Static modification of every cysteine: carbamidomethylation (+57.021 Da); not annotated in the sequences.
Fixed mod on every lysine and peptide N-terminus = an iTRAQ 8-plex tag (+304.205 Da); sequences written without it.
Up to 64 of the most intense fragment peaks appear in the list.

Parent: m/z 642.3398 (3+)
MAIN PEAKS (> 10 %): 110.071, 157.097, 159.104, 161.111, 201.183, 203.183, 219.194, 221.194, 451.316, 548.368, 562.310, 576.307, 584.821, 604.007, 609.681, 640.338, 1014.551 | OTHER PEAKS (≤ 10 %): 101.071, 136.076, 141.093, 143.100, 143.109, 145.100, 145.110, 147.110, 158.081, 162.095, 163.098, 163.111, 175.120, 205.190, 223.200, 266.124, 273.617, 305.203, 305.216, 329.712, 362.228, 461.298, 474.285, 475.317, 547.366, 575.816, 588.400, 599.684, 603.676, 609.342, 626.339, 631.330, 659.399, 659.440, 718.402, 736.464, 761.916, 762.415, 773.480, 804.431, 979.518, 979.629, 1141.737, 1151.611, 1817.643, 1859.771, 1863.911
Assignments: 451.316 [y1] | 548.368 [y2] | 362.228 [b1] | 475.317 [b2] | 588.400 [b3] | 659.440 [b4] | 773.480 [b5] | 659.399 [y3-NH3] | 1014.551 [b8-H3PO4] | 1151.611 [b9-H3PO4] | 576.307 [b9-H3PO4²⁺] | 640.338 [b10-H3PO4²⁺] | 609.681 [prec-H3PO4³⁺] | 266.124 [int. HQ] | 101.071 [immonium Q] | 110.071 [immonium H] | 305.216 [intact tag]
Proposed peptides:
  GLLANGS[Phospho]DHQPK, firm
Elemental formula: C66[13C]14H134N23[15N]2O27P
Matched intensity: 46%
Stretches of unproven order: G6-Q10

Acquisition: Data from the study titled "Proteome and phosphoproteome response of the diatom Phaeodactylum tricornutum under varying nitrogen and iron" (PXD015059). organism=Phaeodactylum tricornutum. Conditions of this sample: material: cells; fraction: fraction 2. The mass spectrometer was LTQ Orbitrap Velos.